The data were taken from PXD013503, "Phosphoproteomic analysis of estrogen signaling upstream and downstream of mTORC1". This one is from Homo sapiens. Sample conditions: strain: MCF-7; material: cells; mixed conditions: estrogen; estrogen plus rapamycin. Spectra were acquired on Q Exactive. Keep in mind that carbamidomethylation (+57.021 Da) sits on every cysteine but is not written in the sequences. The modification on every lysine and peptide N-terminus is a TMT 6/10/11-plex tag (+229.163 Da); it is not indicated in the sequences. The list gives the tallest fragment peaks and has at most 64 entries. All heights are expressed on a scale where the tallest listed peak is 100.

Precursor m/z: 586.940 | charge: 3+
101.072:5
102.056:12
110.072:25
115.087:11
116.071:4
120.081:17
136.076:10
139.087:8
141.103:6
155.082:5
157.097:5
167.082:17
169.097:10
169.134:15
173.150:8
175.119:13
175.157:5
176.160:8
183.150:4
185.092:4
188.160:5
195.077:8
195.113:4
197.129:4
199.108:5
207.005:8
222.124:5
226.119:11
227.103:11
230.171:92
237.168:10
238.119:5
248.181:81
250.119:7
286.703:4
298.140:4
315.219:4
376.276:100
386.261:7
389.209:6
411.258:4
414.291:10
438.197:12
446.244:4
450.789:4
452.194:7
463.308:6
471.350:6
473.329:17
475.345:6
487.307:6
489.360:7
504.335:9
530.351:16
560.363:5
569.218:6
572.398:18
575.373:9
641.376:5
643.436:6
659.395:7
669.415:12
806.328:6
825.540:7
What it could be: {"S[Phospho]DGPAS[Phospho]PVEGPK": 0.99}
PTMs: phosphorylation on S1 and phosphorylation on S6 | Molecular formula: C64[13C]8H119N15[15N]2O29P2 | Calculated monoisotopic mass: 1757.8044 Da | Explained intensity: 37% | Bond coverage: 5 of 11 | Protein match: Zinc finger homeobox protein 3 (ZFHX3, Q15911) | Position in protein: 3672-3683 | Neutral mass: 1757.798 Da | Order taken from the database: S1-G3, P4-V8
Explained peaks: [(376.276, "y1 +K"), (473.329, "y2 +P"), (237.168, "y2^2"), (530.351, "y3 +G"), (659.395, "y4 +E"), (569.218, "b3 +S[Phospho]DG"), (641.376, "y4-18"), (806.328, "b6-98"), (226.119, "int GPA"), (102.056, "imm E"), (230.171, "cleaved tag")]